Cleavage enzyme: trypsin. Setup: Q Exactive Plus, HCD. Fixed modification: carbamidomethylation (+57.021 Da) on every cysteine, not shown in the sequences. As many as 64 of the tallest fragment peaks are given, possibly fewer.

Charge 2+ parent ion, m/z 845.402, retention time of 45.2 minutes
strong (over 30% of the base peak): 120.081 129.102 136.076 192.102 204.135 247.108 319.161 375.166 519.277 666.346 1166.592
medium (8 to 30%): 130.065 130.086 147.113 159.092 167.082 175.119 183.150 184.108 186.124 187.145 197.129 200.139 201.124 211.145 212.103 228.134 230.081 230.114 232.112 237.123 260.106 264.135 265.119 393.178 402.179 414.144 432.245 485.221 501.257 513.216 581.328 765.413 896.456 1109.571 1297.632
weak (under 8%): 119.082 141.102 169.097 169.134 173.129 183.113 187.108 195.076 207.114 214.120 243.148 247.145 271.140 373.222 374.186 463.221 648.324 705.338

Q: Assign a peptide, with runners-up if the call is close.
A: YTQMGGGVMVFSLDGK, firm

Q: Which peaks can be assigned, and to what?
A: 147.113 is y(1); 204.135 is y(2); 319.161 is y(3); 432.245 is y(4); 519.277 is y(5); 666.346 is y(6); 765.413 is y(7); 896.456 is y(8); 1109.571 is y(11); 1166.592 is y(12); 1297.632 is y(13); 265.119 is b(2); 393.178 is b(3); 129.102 is y(1)-H2O; 130.086 is y(1)-NH3; 186.124 is y(2)-H2O; 187.108 is y(2)-NH3; 247.108 is b(2)-H2O; 375.166 is b(3)-H2O; 237.123 is a(2); 173.129 is internal SL-CO; 183.113 is internal SL-H2O; 201.124 is internal SL; 212.103 is internal TQ-H2O; 214.120 is internal GGV; 230.114 is internal TQ; 232.112 is internal QM-CO; 247.145 is internal VF; 260.106 is internal QM; 271.140 is internal GGGV; 463.221 is internal FSLD; 120.081 is Imm-F; 136.076 is Imm-Y